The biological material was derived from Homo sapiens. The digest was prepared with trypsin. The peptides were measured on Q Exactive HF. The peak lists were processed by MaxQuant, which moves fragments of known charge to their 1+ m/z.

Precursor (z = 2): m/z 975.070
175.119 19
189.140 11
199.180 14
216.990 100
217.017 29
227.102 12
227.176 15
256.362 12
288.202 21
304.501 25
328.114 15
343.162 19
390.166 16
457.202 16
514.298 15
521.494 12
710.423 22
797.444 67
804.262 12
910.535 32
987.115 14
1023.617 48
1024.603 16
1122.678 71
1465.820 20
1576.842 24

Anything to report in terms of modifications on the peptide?
No, there is none to report.

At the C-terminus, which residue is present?
Arginine, written R.

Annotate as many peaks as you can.
1122.678 (y10), 797.444 (y7), 1023.617 (y9), 910.535 (y8), 710.423 (y6), 288.202 (y2), 1465.820 (y13), 175.119 (y1), 227.176 (b2), 514.298 (y4), 199.180 (a2), 227.102 (PE internal)

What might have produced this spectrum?
LLGSLDEVVLLSPVPELR
Chance of being right: 99%